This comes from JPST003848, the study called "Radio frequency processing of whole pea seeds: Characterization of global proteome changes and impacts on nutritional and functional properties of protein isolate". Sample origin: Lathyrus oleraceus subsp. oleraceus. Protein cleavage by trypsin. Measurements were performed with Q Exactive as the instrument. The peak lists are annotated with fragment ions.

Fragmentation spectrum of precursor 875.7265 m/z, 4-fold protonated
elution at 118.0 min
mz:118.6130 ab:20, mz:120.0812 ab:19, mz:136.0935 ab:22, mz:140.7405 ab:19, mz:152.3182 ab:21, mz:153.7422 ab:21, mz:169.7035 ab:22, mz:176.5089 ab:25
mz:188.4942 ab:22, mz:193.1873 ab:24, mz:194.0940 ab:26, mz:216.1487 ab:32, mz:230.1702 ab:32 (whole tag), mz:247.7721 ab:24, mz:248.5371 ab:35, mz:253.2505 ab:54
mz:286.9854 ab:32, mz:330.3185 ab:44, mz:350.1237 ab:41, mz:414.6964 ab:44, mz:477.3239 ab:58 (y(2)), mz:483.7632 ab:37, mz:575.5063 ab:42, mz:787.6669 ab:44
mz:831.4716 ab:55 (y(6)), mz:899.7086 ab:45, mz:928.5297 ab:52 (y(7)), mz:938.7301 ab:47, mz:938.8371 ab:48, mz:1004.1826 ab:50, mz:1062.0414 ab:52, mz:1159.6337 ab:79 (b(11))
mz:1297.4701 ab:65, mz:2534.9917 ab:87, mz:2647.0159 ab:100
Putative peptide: [TMT6plex]-ISGVSGEGSGVIVESSLVAEEAIATPPAADTK[TMT6plex]
Posterior probability: 60%
Observed mass: 3498.877 Da